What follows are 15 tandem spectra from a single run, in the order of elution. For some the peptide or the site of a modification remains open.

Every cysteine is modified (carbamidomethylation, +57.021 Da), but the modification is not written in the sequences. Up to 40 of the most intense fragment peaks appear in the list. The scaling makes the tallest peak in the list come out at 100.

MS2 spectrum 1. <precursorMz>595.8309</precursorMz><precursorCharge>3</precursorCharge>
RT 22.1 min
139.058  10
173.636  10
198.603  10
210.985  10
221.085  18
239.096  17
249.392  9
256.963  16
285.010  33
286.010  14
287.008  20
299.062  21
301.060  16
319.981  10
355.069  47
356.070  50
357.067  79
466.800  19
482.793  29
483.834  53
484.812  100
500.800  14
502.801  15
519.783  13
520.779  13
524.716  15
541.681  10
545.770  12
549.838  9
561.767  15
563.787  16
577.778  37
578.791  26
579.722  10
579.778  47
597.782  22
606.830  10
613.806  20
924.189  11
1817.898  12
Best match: unknown

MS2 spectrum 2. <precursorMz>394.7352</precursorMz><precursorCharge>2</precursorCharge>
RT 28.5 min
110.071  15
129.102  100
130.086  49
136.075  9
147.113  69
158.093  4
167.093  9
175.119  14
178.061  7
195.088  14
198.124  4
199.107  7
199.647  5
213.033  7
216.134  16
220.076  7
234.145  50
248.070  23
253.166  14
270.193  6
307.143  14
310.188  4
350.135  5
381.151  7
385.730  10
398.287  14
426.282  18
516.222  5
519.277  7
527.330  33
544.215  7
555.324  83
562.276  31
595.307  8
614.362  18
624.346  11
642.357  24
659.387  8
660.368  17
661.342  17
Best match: LRGVESK
Est. probability: 0.60
Close rivals: another sequence or form (confidence 0.40)
Annotated peaks: y1-18 at 129.102 | y1-17 at 130.086 | y1 at 147.113 | y2-18 at 216.134 | y2 at 234.145 | b2-17 at 253.166 | b2 at 270.193 | b3-17 at 310.188 | prec-18^2+ at 385.730 | a4 at 398.287 | b4 at 426.282 | y5 at 519.277 | a5 at 527.330 | b5 at 555.324 | a6 at 614.362 | b6-18 at 624.346 | b6 at 642.357

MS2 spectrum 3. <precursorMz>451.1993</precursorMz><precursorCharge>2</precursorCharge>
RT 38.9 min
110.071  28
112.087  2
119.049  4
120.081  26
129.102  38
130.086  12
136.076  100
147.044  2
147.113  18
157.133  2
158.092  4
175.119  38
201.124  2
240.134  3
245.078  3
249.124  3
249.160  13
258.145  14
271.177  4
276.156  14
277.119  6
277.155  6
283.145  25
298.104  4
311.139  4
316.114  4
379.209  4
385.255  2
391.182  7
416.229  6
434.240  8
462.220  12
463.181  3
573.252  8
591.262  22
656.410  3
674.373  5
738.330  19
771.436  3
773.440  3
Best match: YFEADEK
Est. probability: 0.98
Close rivals: none
PTMs: none | Molecular formula: C41H56N8O15 | Precursor mass error: -2.7 ppm | Order not fixed by the main ion series: none
Annotated peaks: immonium F at 120.081 | y1-18 at 129.102 | y1-17 at 130.086 | immonium Y at 136.076 | y1 at 147.113 | int DE at 245.078 | int FE-28 at 249.124 | y2-18 at 258.145 | y2 at 276.156 | int FE at 277.119 | a2 at 283.145 | int EAD-18 at 298.104 | b2 at 311.139 | int EAD at 316.114 | y3 at 391.182 | y4 at 462.220 | int FEAD at 463.181 | y5-18 at 573.252 | y5 at 591.262 | y6 at 738.330

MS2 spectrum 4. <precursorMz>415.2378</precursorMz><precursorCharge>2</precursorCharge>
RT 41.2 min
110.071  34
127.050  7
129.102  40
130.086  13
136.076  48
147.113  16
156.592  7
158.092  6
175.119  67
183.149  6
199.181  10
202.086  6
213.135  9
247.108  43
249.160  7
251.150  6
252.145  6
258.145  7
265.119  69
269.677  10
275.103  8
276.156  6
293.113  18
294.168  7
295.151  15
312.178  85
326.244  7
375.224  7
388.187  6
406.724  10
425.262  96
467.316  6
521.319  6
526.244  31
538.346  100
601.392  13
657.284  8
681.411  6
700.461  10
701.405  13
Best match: unassigned

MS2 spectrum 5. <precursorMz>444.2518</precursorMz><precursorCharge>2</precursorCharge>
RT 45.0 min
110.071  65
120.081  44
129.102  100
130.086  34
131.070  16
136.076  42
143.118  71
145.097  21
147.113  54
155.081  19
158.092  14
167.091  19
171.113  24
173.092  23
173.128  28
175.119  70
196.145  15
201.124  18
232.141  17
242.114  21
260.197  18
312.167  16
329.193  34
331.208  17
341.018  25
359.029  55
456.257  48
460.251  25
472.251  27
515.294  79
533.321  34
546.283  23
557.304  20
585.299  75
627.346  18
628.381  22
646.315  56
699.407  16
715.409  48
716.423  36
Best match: ATSLSVPGR
Est. probability: 0.95
Close rivals: none
PTMs: none | Molecular formula: C37H66N12O13 | Precursor mass error: +2.0 ppm | Order not fixed by the main ion series: A1-T2, S5-V6
Annotated peaks: a2 at 145.097 | b2-18 at 155.081 | y1-17 at 158.092 | b2 at 173.092 | y1 at 175.119 | y2 at 232.141 | b3-18 at 242.114 | y3-17 at 312.167 | y3 at 329.193 | y5 at 515.294 | y6 at 628.381 | y7 at 715.409

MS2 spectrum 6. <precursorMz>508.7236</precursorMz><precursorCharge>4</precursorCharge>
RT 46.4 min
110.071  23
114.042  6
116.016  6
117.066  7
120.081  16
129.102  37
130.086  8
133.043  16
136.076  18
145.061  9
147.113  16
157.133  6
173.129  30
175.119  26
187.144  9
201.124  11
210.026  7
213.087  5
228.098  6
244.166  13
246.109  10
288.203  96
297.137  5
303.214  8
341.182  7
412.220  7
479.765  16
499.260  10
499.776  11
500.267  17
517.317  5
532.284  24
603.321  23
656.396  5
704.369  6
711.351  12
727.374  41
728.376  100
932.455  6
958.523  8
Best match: none found

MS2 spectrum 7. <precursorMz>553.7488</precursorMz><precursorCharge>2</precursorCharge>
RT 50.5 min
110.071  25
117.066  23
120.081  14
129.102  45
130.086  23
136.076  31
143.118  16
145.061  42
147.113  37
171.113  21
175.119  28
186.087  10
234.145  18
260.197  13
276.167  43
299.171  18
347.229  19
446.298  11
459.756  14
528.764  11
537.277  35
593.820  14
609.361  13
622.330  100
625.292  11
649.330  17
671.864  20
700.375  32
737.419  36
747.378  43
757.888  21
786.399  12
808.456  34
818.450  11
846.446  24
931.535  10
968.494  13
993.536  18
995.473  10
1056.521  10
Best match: no reliable match
Some peaks fit a peptide that may have been co-isolated: LGQAGAYVLSK (2+, m/z 553.81): y1 at 147.113 | b2 at 171.113 | y2 at 234.145 | b3 at 299.171 | y3 at 347.229 | y4 at 446.298 | y5 at 609.361 | y7 at 737.419 | y8 at 808.456 | y10 at 993.536

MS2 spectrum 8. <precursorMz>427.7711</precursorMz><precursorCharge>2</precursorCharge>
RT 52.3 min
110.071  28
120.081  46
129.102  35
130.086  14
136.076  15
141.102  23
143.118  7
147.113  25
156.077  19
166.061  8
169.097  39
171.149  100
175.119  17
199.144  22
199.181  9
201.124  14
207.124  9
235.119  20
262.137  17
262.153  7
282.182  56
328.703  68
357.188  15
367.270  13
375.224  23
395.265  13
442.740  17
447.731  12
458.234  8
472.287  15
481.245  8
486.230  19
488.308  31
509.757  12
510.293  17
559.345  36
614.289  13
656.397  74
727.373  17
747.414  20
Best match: VVPALIDK
Est. probability: 0.95
Close rivals: none
PTMs: none | Molecular formula: C40H71N9O11 | Precursor mass error: +0.4 ppm | Order not fixed by the main ion series: none
Annotated peaks: y1-18 at 129.102 | y1-17 at 130.086 | int PA-28 at 141.102 | y1 at 147.113 | int PA at 169.097 | a2 at 171.149 | b2 at 199.144 | y2 at 262.137 | int PAL at 282.182 | y6^2+ at 328.703 | y3 at 375.224 | int PALI at 395.265 | y4 at 488.308 | int PALID at 510.293 | y5 at 559.345 | y6 at 656.397
Another precursor seems to contribute: RAEEAGIPHGAFPLSR (4+, m/z 427.73): y1 at 175.119 | y2 at 262.153 | b3 at 357.188 | y4 at 472.287 | b4 at 486.230 | b6 at 614.289 | b7 at 727.373 | y7 at 747.414

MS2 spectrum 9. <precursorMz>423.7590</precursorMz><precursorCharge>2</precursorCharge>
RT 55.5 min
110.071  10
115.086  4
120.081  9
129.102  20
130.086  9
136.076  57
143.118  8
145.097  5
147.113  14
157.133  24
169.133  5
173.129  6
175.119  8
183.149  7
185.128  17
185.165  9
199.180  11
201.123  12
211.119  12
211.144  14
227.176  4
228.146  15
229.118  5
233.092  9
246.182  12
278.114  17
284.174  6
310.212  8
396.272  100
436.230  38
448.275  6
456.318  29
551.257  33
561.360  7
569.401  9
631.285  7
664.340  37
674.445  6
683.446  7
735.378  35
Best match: YNIPIVK
Est. probability: 0.95
Close rivals: none
PTMs: none | Molecular formula: C41H67N9O10 | Precursor mass error: +2.8 ppm | Order not fixed by the main ion series: P4-I5
Annotated peaks: y1-18 at 129.102 | y1-17 at 130.086 | immonium Y at 136.076 | y1 at 147.113 | y2 at 246.182 | b2 at 278.114 | int PIV at 310.212 | y4 at 456.318 | y5 at 569.401 | y6 at 683.446

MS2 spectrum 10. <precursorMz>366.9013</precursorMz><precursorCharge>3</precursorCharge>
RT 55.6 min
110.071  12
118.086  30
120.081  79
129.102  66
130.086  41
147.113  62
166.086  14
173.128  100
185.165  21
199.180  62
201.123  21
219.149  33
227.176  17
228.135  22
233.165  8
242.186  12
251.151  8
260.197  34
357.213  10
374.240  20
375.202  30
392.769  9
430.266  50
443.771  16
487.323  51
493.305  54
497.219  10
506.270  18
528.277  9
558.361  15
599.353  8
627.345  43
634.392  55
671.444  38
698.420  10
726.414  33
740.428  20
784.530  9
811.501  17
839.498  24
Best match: LVRLEEVLK
Est. probability: 0.95
Close rivals: none
PTMs: none | Molecular formula: C50H91N13O14 | Precursor mass error: +1.1 ppm | Order not fixed by the main ion series: R3-E6
Annotated peaks: y1-18 at 129.102 | y1-17 at 130.086 | y1 at 147.113 | a2 at 185.165 | b4-17^2+ at 233.165 | y2-18 at 242.186 | y2 at 260.197 | y7^2+ at 443.771 | y8^2+ at 493.305 | int RLEE at 528.277 | b6 at 740.428 | a7 at 811.501 | b7 at 839.498
Another precursor seems to contribute: SLLILKPSVK (3+, m/z 366.58): b2 at 201.123 | y4 at 430.266 | y5 at 558.361 | y6 at 671.444 | y7 at 784.530

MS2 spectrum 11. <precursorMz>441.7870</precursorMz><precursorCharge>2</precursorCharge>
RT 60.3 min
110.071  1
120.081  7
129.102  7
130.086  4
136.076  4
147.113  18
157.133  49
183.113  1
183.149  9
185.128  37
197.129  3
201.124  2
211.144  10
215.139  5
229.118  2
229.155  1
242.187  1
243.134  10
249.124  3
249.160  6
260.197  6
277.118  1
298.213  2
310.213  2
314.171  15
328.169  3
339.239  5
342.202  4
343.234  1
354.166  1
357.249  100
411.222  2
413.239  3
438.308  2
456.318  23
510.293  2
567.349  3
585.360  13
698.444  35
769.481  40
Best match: IALEVPLK
Est. probability: 0.99
Close rivals: none
PTMs: none | Molecular formula: C42H75N9O11 | Precursor mass error: +1.0 ppm | Order not fixed by the main ion series: none
Annotated peaks: y1-18 at 129.102 | y1-17 at 130.086 | y1 at 147.113 | a2 at 157.133 | int PL-28 at 183.149 | b2 at 185.128 | int VP at 197.129 | int EV-28 at 201.124 | int PL at 211.144 | int LE-28 at 215.139 | int EV at 229.118 | y2-18 at 242.187 | int LE at 243.134 | y2 at 260.197 | b3 at 298.213 | int VPL at 310.213 | int ALE at 314.171 | y3-18 at 339.239 | int LEV at 342.202 | y3 at 357.249 | int ALEV at 413.239 | y4-18 at 438.308 | y4 at 456.318 | y5-18 at 567.349 | y5 at 585.360 | y6 at 698.444 | y7 at 769.481

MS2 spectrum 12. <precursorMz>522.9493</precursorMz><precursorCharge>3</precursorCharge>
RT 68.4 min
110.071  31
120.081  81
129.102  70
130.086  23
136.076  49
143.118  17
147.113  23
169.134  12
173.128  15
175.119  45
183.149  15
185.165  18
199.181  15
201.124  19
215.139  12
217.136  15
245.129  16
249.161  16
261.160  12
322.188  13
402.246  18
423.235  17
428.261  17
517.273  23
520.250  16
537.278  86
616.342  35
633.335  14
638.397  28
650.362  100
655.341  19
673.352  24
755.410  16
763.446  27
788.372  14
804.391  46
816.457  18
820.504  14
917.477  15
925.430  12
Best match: KTNELSMILNTFR
Est. probability: 0.99
Close rivals: none
PTMs: none | Molecular formula: C68H115N19O21S | Precursor mass error: +1.6 ppm | Order not fixed by the main ion series: K1-S6
Annotated peaks: immonium F at 120.081 | int LS-28 at 173.128 | y1 at 175.119 | int LS at 201.124 | y2 at 322.188 | y3 at 423.235 | prec-17^3+ at 517.273 | y4-17 at 520.250 | y4 at 537.278 | y5-17 at 633.335 | y5 at 650.362 | b6-18 at 655.341 | b6 at 673.352 | y6 at 763.446 | b7 at 804.391 | b8 at 917.477

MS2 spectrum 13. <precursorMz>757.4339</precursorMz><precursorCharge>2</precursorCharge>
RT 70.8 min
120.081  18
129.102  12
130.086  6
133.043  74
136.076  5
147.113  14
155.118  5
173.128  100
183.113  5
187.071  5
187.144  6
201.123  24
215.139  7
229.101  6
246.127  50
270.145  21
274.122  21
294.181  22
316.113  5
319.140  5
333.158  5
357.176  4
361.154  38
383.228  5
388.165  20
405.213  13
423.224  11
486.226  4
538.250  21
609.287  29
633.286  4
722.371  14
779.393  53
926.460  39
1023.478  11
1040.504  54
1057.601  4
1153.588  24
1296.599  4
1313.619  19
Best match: TILESDLIINLGGR
Est. probability: 0.40
Close rivals: another sequence or form (confidence 0.60)
Annotated peaks: a2 at 187.144 | b2 at 215.139 | y10 at 1057.601
Another precursor seems to contribute: SICLNFGLADEFK (2+, m/z 757.37): y1 at 147.113 | b2 at 201.123 | y2 at 294.181 | b3 at 361.154 | y3 at 423.224 | y4 at 538.250 | y5 at 609.287 | y6 at 722.371 | y7 at 779.393 | y8 at 926.460 | y9 at 1040.504 | y10 at 1153.588 | y11 at 1313.619

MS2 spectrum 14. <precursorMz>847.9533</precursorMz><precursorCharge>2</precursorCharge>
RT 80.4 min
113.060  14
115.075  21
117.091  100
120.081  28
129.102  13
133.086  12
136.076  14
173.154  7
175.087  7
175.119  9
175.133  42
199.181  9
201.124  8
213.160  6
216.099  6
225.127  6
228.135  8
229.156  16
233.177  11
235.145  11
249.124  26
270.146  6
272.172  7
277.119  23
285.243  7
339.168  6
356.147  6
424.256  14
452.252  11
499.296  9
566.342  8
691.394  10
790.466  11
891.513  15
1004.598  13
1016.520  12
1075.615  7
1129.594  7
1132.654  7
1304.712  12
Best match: no reliable match

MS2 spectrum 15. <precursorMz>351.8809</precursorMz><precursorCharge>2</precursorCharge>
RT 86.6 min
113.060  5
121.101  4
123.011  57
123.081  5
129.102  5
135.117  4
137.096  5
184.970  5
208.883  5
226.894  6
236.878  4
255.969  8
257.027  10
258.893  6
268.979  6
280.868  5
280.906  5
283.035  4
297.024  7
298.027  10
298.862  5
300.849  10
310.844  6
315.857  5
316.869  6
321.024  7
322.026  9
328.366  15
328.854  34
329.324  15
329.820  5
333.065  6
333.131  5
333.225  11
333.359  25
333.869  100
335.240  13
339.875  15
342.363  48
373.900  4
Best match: no peptide assigned

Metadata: Protease used: trypsin. Instrument used: Orbitrap Exploris 480. Fragmentation used: HCD.